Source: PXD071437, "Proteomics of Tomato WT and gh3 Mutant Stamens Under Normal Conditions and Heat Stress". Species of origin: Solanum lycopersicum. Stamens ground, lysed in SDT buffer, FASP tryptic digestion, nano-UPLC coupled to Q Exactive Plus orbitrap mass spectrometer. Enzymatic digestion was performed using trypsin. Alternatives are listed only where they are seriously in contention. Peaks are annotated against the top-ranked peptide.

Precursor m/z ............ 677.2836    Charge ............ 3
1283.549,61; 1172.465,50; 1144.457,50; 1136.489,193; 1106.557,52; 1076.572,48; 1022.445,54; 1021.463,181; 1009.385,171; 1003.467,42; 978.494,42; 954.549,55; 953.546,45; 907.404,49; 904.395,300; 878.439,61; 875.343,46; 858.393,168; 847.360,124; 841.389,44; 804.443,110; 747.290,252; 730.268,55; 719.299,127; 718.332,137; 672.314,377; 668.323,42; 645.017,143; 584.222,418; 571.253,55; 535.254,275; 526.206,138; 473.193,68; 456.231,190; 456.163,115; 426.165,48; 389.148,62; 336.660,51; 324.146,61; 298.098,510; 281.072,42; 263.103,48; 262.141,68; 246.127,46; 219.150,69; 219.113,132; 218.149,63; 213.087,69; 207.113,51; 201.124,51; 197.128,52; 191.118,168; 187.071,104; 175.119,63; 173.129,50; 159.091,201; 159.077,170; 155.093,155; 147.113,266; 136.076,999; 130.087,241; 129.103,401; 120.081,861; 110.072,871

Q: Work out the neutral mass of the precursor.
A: The m/z less the proton mass (1.00728), all multiplied by 3, is 2028.829 Da.

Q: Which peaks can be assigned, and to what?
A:
* 147.113 = y1
* 262.141 = y2
* 535.254 = y4
* 672.314 = y5
* 336.660 = y5^2+
* 858.393 = y6
* 1021.463 = y7
* 1136.489 = y8
* 1283.549 = y9
* 298.098 = b2
* 456.163 = b4
* 584.222 = b5
* 747.290 = b6
* 1009.385 = b8
* 129.103 = y1-H2O
* 130.087 = y1-NH3
* 730.268 = b6-NH3
* 719.299 = a6
* 159.077 = internal TG
* 263.103 = internal FD
* 324.146 = internal WH
* 389.148 = internal C[+57.0215]ID
* 426.165 = internal YFD
* 526.206 = internal HC[+57.0215]ID
* 110.072 = imm H
* 120.081 = imm F
* 136.076 = imm Y
* 159.091 = imm W

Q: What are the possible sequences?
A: HC[+57.0215]TGQYFDYWHC[+57.0215]IDK
Estimated probability: 99%